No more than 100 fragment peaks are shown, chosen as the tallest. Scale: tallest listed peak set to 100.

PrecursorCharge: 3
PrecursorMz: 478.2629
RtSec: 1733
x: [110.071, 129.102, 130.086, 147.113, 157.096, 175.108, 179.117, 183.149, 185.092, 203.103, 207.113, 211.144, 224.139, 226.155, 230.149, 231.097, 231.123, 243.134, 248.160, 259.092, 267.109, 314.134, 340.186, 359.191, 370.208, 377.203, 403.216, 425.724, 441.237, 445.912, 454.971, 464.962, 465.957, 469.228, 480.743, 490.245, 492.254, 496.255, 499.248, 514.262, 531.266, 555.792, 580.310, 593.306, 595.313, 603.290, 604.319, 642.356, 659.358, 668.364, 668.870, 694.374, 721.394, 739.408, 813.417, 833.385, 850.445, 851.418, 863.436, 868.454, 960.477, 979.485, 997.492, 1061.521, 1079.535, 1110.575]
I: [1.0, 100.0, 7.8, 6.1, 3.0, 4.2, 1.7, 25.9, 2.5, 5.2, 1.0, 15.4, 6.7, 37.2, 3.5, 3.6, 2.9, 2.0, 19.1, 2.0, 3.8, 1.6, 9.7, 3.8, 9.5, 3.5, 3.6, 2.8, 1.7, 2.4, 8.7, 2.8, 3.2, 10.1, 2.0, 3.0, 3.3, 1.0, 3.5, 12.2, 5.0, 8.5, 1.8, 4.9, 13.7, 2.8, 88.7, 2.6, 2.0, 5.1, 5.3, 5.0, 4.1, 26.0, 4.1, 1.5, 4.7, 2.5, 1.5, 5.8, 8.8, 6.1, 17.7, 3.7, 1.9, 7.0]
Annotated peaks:
- y1, 147.113
- y2, 248.160
- y3, 377.203
- y4, 514.262
- y5, 642.356
- y6, 739.408
- y6++, 370.208
- y7, 868.454
- y8, 997.492
- y8++, 499.248
- y9, 1110.575
- y9++, 555.792
- y10++, 604.319
- y10+++, 403.216
- y11++, 668.364
- y11+++, 445.912
- b2, 226.155
- b6, 694.374
- y1-H2O, 129.102
- y1-NH3, 130.086
- y2-H2O, 230.149
- y3-H2O, 359.191
- y4-H2O, 496.255
- y6-H2O, 721.394
- y7-H2O, 850.445
- y7-NH3, 851.418
- y7-H2O++, 425.724
- y8-H2O, 979.485
- y8-H2O++, 490.245
- y10-H2O++, 595.313
- y11-H2O++, 659.358
- internal PL-CO, 183.149
- internal ET-CO, 203.103
- internal PL, 211.144
- internal ET, 231.097
- internal LE, 243.134
- internal EE, 259.092
- internal HE, 267.109
- internal PLE, 340.186
- internal PLEE, 469.228
- internal EPKH, 492.254
- internal PKHET, 593.306
- immonium H, 110.071
- y11++ isotope, 668.870
Leading candidate: PKPLEEPKHETK (99%)
Chemical formula: C64H105N17O20
Mass error: -3.7 ppm
Intensity explained: 87%
Bond coverage: 11 of 11
Source protein: Putative RNA-binding protein 15B (RBM15B, Q8NDT2)
Position in protein: 695-706
Protein's organism: Homo sapiens
Order taken from the database: none

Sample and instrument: The sample analysed here came from Homo sapiens. Fragmented by HCD.